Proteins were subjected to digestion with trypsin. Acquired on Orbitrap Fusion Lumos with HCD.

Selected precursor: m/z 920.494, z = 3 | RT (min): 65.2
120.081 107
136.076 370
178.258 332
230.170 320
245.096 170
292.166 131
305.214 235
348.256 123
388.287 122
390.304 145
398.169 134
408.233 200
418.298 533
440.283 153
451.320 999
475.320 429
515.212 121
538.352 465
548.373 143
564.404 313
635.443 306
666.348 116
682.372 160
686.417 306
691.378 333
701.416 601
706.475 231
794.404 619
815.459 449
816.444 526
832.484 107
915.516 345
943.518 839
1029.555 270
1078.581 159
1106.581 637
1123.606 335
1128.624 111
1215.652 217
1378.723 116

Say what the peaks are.
451.320 = y1; 538.352 = y2; 701.416 = y3; 816.444 = y4; 915.516 = y5; 1029.555 = y6; 1128.624 = y7; 1215.652 = y8; 1378.723 = y9; 691.378 = b9++; 682.372 = b9-H2O++; 398.169 = internal-FYS; 120.081 = imm F; 136.076 = imm Y; 305.214 = intact tag

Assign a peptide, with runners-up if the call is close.
LGPNEQYK[+304.2071]FYSVNVDYSK[+304.2071]
How sure: confident
Next best: none close

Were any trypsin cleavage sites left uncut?
1 in total, after K8.